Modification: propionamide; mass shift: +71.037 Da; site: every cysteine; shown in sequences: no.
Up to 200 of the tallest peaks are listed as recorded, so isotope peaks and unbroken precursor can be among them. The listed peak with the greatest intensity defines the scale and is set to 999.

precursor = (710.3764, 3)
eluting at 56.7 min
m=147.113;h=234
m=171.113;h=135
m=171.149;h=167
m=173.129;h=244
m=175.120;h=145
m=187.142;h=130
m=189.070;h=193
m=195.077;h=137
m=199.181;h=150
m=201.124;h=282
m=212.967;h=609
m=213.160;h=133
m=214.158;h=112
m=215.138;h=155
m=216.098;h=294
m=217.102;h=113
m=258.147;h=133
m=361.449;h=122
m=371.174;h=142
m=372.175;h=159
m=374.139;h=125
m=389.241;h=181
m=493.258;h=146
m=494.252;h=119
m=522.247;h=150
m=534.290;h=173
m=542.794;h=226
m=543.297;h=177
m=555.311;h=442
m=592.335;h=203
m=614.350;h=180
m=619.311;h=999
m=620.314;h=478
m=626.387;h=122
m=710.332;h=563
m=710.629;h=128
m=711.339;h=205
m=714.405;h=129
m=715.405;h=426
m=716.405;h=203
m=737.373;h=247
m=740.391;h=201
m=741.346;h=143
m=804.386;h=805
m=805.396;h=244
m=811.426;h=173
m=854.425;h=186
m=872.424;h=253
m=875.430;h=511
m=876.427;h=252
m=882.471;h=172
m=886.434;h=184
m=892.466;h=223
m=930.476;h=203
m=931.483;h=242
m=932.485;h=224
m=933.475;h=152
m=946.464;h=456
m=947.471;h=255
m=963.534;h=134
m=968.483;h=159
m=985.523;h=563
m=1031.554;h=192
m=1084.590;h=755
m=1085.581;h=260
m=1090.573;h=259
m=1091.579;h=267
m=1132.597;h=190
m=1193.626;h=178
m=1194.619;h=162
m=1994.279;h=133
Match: EEISKGDILVVAAGQPEM[Oxidation]VK 90%
PTMs: oxidation on M18
Calculated monoisotopic mass: 2128.1086 Da
Precursor error: -0.6 ppm
Backbone bonds with an ion: 9 of 19
From protein: C-1-tetrahydrofolate synthase, cytoplasmic (MTHFD1, A4FUD0)
Residues: 204-223
Protein's organism: Bos taurus
Order taken from the database: E1-I3, S4-I8, G14-Q15, P16-V19
Peak assignments:
y1 147.113
internal VA 171.113
internal IS-CO 173.129
internal IS 201.124
internal LV 213.160
b7-H2O^2 371.174
b3 372.175
internal PEM[Oxidation] 374.139
b9^2 493.258
b10-NH3^2 534.290
b10^2 542.794
b10^2 13C 543.297
y5-CH4SO 555.311
b11^2 592.335
y5 619.311
y5 13C 620.314
y7-CH4SO 740.391
b7-H2O 741.346
y7 804.386
y7 13C 805.396
y8-CH4SO 811.426
b8-H2O 854.425
b8 872.424
y8 875.430
y8 13C 876.427
y9-CH4SO 882.471
b18-H2O^2 933.475
y9 946.464
y9 13C 947.471
b9-NH3 968.483
b9 985.523
b10 1084.590

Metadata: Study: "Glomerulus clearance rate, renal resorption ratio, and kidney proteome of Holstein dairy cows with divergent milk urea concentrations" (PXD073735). The biological source of the sample is Bos taurus. Conditions of this sample: strain: German Holstein; material: kidney cortex and medulla; medium: total mixed ration, 15% crude protein. Protease used: trypsin. Analysis was carried out on Q Exactive HF.